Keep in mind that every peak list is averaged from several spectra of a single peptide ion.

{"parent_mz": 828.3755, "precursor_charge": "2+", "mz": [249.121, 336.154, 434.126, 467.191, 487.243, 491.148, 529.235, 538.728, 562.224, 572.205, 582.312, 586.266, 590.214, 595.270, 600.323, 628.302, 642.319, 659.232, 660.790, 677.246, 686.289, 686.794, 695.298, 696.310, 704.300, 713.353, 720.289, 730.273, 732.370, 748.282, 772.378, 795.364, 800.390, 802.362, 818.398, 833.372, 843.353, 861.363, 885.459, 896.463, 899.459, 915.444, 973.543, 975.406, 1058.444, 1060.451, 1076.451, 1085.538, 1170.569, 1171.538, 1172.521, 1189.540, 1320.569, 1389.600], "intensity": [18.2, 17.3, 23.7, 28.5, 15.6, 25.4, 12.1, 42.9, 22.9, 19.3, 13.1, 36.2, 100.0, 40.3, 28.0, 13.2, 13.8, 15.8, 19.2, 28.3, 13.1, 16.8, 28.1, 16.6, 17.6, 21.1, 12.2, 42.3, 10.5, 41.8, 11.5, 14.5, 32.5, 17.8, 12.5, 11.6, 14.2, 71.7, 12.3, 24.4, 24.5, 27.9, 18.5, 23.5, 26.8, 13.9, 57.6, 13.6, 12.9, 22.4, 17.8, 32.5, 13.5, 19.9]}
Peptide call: SGC(cam)EGVSAINTIMSVM
Estimated confidence: confident
Alternatives: nothing close
Intensity explained: 52%; Cleavages seen: 11 of 15
Matched peaks: y2+ = 249.121, y3+ = 336.154, b4+ = 434.126, y4+ = 467.191, b5+ = 491.148, a6+ = 562.224, b6-H2O+ = 572.205, b6+ = 590.214, b7-H2O+ = 659.232, b7+ = 677.246, a8+ = 720.289, b8-H2O+ = 730.273, b8+ = 748.282, y7+ = 795.364, a9+ = 833.372, b9-H2O+ = 843.353, b9+ = 861.363, b10+ = 975.406, b11-H2O+ = 1058.444, b11+ = 1076.451, b12+ = 1189.540, b13+ = 1320.569, b14-H2O+ = 1389.600

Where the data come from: The sample is from Zea mays. Fragmentation was done with CID.